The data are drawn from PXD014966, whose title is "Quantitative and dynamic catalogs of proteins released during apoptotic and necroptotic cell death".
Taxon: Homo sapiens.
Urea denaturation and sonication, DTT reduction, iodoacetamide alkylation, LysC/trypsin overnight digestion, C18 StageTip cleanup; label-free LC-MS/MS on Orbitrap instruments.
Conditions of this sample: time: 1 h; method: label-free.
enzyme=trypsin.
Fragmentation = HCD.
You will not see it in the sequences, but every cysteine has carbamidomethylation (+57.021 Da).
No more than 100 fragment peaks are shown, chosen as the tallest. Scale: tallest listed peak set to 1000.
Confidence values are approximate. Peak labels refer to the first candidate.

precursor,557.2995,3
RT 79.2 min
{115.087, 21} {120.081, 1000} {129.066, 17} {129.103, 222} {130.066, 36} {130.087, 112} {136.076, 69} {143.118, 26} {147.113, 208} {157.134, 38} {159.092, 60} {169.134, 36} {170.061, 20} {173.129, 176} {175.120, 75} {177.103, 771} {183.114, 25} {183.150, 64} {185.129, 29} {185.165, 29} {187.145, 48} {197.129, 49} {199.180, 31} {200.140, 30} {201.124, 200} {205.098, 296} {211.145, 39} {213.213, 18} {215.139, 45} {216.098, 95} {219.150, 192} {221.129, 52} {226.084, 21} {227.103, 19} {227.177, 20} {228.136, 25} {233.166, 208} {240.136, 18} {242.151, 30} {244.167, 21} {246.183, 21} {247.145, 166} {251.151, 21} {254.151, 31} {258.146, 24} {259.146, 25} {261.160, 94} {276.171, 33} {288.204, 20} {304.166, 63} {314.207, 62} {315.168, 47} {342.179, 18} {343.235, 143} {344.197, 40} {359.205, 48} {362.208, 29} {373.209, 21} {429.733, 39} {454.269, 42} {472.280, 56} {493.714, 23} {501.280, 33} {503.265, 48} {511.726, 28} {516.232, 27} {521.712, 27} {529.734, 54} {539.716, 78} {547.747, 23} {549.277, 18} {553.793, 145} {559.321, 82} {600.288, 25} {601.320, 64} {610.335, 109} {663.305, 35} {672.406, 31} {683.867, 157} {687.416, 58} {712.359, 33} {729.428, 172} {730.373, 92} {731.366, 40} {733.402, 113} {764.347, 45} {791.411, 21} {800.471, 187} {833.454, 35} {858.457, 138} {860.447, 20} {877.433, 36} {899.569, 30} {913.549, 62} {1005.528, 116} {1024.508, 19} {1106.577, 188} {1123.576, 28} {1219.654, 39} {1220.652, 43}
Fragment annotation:
* 120.081 = imm(F)
* 177.103 = a2
* 205.098 = b2
* 129.103 = y1-H2O
* 147.113 = y1
* 233.166 = int. FI-CO
* 219.150 = int. FV-CO
* 1106.577 = y9
* 247.145 = int. FV
* 683.867 = y11++
* 553.793 = y9++
* 343.235 = y3
* 858.457 = y7
* 1005.528 = y8
* 733.402 = y12++
* 130.087 = y1-NH3
* 610.335 = y10++
* 261.160 = int. FI
* 730.373 = y6
* 601.320 = y5
* 304.166 = b3
* 472.280 = y4
* 197.129 = int. PV
* 503.265 = y8++
* 187.145 = int. IT-CO
* 215.139 = int. IT
* 1220.652 = y10 isotope
* 454.269 = y4-H2O
* 344.197 = int. FIT-H2O
* 429.733 = y7++
* 1219.654 = y10
* 169.134 = int. PV-CO
* 276.171 = a3
* 712.359 = y6-H2O
* 362.208 = int. FIT
* 516.232 = int. KEEE
* 258.146 = int. KE
* 246.183 = y2
* 227.103 = int. EP
* 240.136 = int. KE-H2O
Likeliest peptide: GFVFITFKEEEPVK 0.99
Theoretical neutral mass: 1668.8763 Da | Error: +0.2 ppm | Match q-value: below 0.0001 | Protein's organism: Homo sapiens
Probable co-eluting peptide: SLLAGLSLPSR (2+), giving y1 175.120, b2 201.124, b3 314.207, y3 359.205, y5 559.321, y6 672.406, y7 729.428, y9 913.549